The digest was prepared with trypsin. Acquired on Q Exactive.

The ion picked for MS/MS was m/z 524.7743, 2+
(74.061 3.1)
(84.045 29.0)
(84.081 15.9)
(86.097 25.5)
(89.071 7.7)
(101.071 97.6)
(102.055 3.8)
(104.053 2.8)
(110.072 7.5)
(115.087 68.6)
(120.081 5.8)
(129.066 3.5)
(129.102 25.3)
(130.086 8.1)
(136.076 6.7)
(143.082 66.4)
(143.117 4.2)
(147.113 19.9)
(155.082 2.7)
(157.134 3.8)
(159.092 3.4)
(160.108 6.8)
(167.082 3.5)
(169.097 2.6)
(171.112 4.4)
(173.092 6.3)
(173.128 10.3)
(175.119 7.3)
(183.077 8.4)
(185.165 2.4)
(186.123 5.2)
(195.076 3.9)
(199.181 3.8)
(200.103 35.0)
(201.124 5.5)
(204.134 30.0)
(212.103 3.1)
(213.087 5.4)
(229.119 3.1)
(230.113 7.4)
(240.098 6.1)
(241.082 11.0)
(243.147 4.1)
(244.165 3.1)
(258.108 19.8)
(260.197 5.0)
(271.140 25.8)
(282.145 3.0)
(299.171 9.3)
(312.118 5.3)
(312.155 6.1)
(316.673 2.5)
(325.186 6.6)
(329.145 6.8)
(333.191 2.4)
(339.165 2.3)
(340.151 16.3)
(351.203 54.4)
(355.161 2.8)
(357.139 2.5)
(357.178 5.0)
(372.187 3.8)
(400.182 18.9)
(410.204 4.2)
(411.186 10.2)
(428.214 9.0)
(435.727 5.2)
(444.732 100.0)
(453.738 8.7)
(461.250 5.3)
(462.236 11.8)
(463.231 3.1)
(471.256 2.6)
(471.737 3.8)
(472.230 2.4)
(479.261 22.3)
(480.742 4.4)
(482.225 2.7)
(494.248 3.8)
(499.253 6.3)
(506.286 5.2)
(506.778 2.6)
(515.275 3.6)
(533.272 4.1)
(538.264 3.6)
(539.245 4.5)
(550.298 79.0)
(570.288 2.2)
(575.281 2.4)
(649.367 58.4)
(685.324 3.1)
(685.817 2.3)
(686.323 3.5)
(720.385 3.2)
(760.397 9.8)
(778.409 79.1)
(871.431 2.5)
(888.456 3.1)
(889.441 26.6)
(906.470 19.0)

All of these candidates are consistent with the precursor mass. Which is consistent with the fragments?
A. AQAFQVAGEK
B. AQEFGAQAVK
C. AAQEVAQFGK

Answer: C
Tally of matched b and y ions: 4 for A, 3 for B and 15 for C.

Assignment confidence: 99%
Fragment ions:
147.113 → y1 +K
204.134 → y2 +G
351.203 → y3 +F
479.261 → y4 +Q
550.298 → y5 +A
649.367 → y6 +V
325.186 → y6^2+
778.409 → y7 +E
906.470 → y8 +Q
453.738 → y8^2+
143.082 → b2 +AA
271.140 → b3 +Q
400.182 → b4 +E
499.253 → b5 +V
570.288 → b6 +A
129.102 → y1-H2O
130.086 → y1-NH3
186.123 → y2-H2O
333.191 → y3-H2O
461.250 → y4-H2O
462.236 → y4-NH3
533.272 → y5-NH3
316.673 → y6-NH3^2+
760.397 → y7-H2O
888.456 → y8-H2O
889.441 → y8-NH3
444.732 → y8-H2O^2+
480.742 → y9-NH3^2+
482.225 → b5-NH3
115.087 → a2
243.147 → a3
372.187 → a4
471.256 → a5
143.117 → internal-VA-CO
171.112 → internal-VA
200.103 → internal-AQ
201.124 → internal-EV-CO
229.119 → internal-EV
230.113 → internal-QE-CO
240.098 → internal-QE-H2O
258.108 → internal-QE
299.171 → internal-VAQ
329.145 → internal-AQE
339.165 → internal-QEV-H2O
357.178 → internal-QEV
428.214 → internal-AQEV
84.045 → E-H2O immonium
84.081 → K-NH3 immonium
101.071 → Q immonium
102.055 → E immonium
120.081 → F immonium